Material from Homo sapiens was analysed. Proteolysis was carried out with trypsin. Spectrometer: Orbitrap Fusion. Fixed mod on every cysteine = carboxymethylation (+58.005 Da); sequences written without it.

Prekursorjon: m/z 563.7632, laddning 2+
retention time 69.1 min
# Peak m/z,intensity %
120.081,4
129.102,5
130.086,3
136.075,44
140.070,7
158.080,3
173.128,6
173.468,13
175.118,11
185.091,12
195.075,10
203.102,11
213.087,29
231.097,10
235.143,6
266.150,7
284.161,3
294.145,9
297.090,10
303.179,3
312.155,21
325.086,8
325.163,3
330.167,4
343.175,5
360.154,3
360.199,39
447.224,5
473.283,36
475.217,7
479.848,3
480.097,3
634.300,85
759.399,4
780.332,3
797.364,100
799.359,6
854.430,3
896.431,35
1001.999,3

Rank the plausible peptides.
ETVYCIGQR
Confidence: near certain, 99%

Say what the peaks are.
175.12 y1; 303.18 y2; 360.20 y3; 473.28 y4; 634.30 y5; 797.36 y6; 896.43 y7; 231.10 b2; 330.17 b3; 343.18 y3-NH3; 780.33 y6-NH3; 213.09 b2-H2O; 312.16 b3-H2O; 475.22 b4-H2O; 203.10 a2; 297.09 internal-YC-CO; 325.09 internal-YC; 136.08 Y immonium

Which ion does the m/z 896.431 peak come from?
Ion: y7. m/z: 896.431. Corresponds to the last 7 residues (VYCIGQR), charge 1+.